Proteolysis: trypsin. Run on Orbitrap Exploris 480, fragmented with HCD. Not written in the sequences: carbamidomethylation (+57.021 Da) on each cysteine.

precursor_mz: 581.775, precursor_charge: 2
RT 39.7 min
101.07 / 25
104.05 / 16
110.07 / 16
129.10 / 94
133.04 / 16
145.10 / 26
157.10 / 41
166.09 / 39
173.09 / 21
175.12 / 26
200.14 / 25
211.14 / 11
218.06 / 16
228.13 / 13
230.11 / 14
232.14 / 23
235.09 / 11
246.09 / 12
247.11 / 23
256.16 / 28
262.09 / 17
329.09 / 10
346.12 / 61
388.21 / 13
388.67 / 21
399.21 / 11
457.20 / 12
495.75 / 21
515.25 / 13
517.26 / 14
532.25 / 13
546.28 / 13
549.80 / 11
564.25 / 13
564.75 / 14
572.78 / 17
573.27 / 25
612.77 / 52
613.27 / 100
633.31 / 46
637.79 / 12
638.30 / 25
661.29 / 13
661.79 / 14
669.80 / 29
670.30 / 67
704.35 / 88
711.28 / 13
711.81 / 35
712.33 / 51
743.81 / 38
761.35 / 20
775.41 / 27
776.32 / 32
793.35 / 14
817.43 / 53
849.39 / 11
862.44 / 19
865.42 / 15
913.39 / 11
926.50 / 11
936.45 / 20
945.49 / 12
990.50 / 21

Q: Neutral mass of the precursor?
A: 1161.535 Da, calculated as (m/z − 1.00728) × 2.

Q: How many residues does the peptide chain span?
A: 10 residues in total.

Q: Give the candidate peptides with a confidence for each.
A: {"CGQLASFSHR": 0.99}

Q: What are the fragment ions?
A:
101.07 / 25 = imm Q
104.05 / 16 = ?
110.07 / 16 = imm H
129.10 / 94 = ?
133.04 / 16 = a(1)
145.10 / 26 = ?
157.10 / 41 = ?
166.09 / 39 = ?
173.09 / 21 = ?
175.12 / 26 = y(1)
200.14 / 25 = ?
211.14 / 11 = ?
218.06 / 16 = b(2)
228.13 / 13 = ?
230.11 / 14 = ?
232.14 / 23 = ?
235.09 / 11 = ?
246.09 / 12 = ?
247.11 / 23 = ?
256.16 / 28 = ?
262.09 / 17 = ?
329.09 / 10 = b(3)-NH3
346.12 / 61 = b(3)
388.21 / 13 = ?
388.67 / 21 = ?
399.21 / 11 = y(3)
457.20 / 12 = ?
495.75 / 21 = ?
515.25 / 13 = ?
517.26 / 14 = ?
532.25 / 13 = ?
546.28 / 13 = y(4)
549.80 / 11 = ?
564.25 / 13 = ?
564.75 / 14 = ?
572.78 / 17 = ?
573.27 / 25 = precursor-NH3^2
612.77 / 52 = ?
613.27 / 100 = ?
633.31 / 46 = y(5)
637.79 / 12 = ?
638.30 / 25 = ?
661.29 / 13 = ?
661.79 / 14 = ?
669.80 / 29 = ?
670.30 / 67 = ?
704.35 / 88 = y(6)
711.28 / 13 = ?
711.81 / 35 = ?
712.33 / 51 = ?
743.81 / 38 = ?
761.35 / 20 = ?
775.41 / 27 = ?
776.32 / 32 = ?
793.35 / 14 = ?
817.43 / 53 = y(7)
849.39 / 11 = ?
862.44 / 19 = ?
865.42 / 15 = ?
913.39 / 11 = ?
926.50 / 11 = ?
936.45 / 20 = ?
945.49 / 12 = y(8)
990.50 / 21 = ?

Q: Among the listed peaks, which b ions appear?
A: b2 and b3.

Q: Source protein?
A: Thymidine kinase (tdk, A0A412YFH0, Bacteroides intestinalis), residues 155 to 164 (not unique: other genes encoding it, 1).

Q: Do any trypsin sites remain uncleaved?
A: No site was missed.